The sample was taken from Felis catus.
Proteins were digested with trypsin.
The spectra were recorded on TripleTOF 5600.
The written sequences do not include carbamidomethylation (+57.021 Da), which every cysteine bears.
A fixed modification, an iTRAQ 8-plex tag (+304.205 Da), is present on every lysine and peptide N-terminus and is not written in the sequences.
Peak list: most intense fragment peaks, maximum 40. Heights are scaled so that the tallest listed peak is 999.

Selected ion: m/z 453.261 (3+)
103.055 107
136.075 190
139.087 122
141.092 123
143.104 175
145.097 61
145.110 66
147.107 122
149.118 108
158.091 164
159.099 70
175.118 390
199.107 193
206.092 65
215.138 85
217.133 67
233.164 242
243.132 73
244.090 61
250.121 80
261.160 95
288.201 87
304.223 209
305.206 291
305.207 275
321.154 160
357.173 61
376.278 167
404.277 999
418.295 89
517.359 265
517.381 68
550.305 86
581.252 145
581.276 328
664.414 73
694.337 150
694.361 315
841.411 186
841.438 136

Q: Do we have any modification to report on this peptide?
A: None to report.

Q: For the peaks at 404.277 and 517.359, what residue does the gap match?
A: gap=113.082; residue=leucine or isoleucine (L/I); residue mass=113.084

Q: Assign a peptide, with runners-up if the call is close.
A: VIFLENYR
Probability: 0.99

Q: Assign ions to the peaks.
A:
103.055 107 n/a
136.075 190 imm(Y)
139.087 122 n/a
141.092 123 n/a
143.104 175 n/a
145.097 61 n/a
145.110 66 n/a
147.107 122 n/a
149.118 108 n/a
158.091 164 y1-NH3
159.099 70 n/a
175.118 390 y1
199.107 193 n/a
206.092 65 n/a
215.138 85 internal LE-CO
217.133 67 n/a
233.164 242 n/a
243.132 73 internal LE
244.090 61 internal EN
250.121 80 n/a
261.160 95 n/a
288.201 87 n/a
304.223 209 n/a
305.206 291 n/a
305.207 275 cleaved tag
321.154 160 y2-NH3
357.173 61 internal LEN
376.278 167 a1
404.277 999 b1
418.295 89 n/a
517.359 265 b2
517.381 68 n/a
550.305 86 n/a
581.252 145 n/a
581.276 328 y4
664.414 73 n/a
694.337 150 y5
694.361 315 n/a
841.411 186 y6
841.438 136 n/a

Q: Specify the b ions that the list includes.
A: b1 and b2.